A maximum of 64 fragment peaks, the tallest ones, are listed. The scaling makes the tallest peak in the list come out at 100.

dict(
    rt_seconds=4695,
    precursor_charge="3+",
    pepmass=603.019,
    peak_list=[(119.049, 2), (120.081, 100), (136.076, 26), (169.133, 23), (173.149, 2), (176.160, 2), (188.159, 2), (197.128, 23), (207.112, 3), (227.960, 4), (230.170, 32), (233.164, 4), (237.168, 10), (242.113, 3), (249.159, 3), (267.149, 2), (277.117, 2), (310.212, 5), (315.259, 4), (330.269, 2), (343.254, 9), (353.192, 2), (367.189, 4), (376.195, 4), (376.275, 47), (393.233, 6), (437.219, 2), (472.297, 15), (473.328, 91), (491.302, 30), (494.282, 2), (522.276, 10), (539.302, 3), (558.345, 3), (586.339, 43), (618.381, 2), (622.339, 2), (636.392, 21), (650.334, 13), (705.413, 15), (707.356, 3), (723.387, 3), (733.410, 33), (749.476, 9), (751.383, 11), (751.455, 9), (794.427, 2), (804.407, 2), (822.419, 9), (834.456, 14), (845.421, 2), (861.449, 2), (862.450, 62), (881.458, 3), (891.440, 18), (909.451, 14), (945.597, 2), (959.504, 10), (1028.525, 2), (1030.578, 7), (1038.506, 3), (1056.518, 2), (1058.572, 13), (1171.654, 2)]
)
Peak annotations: y1 (376.28) | y2 (473.33) | y2(2+) (237.17) | y3 (636.39) | y4 (749.48) | y6 (945.60) | b1 (343.25) | b2 (472.30) | b3 (586.34) | b4 (733.41) | b5 (862.45) | b6 (959.50) | b7 (1058.57) | b8 (1171.65) | y3-H2O (618.38) | b5-NH3 (845.42) | a1 (315.26) | a3 (558.35) | a4 (705.41) | a5 (834.46) | a7 (1030.58) | int. PV-CO (169.13) | int. PV (197.13) | int. FE (277.12) | int. PVI (310.21) | imm F (120.08) | imm Y (136.08) | tag ion (230.17)
Putative IDs:
1. (tmt)-IENFEPVIYPK(tmt) (prob. 99%)
Modifications: a TMT 6/10/11-plex tag on the N-terminus and a TMT 6/10/11-plex tag on K11; Calculated mass: 1806.0333 Da; Intensity explained: 77%; Bonds covered: 10 of 10; Source protein: Gelsolin (Gel, Q07171); Location: 77-87; Taxon: Drosophila melanogaster; Observed mass: 1806.035 Da; Order taken from the database: none

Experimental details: Taxonomy: Drosophila melanogaster. Sample details: material: embryos; time: 18-24 h after egg laying; extract: anti-HA immunoprecipitation; mixed conditions: BRWD3-HA IP and Oregon-R control IP, 3 replicates each. Proteins were cut into peptides with trypsin. Instrument: Orbitrap Fusion, HCD.